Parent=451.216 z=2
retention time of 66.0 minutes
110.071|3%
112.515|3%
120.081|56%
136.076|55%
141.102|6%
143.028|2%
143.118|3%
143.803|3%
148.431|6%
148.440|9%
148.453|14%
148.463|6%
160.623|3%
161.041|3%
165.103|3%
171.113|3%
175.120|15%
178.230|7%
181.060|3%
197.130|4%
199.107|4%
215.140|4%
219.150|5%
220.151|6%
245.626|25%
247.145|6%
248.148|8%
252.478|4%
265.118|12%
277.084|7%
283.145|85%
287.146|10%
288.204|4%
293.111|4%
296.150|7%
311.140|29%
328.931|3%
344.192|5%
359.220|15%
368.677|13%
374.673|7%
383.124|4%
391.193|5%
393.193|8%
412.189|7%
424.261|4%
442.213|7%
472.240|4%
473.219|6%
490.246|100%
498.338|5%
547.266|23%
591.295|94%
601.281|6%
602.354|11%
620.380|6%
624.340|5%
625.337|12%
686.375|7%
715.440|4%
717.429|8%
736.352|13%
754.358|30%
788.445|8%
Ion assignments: y1 = 175.120 | y3 = 393.193 | y4 = 490.246 | y4^2 = 245.626 | y5 = 591.295 | y5^2 = 296.150 | y6 = 754.358 | b2 = 311.140 | b3 = 412.189 | y4-18 = 472.240 | y4-17 = 473.219 | y5-18^2 = 287.146 | y6-18 = 736.352 | y6-18^2 = 368.677 | a2 = 283.145 | precursor-18^2 = 442.213 | TP-28 internal = 171.113 | TP internal = 199.107 | YT internal = 265.118 | immonium F = 120.081 | immonium Y = 136.076
First choice: FYTPMSR
Assignment confidence: strong, 95%
Mods: none
Theoretical neutral mass: 900.4164 Da
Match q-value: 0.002
Protein's organism: Mus musculus
Precursor neutral mass: 900.417 Da
Cleavage: one end was not made by the enzyme

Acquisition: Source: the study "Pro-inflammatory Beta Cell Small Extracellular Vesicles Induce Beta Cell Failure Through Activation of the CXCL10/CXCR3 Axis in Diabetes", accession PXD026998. Organism(s): Mus musculus. enzyme=trypsin. MS/MS on Orbitrap Fusion Lumos, fragmentation by HCD.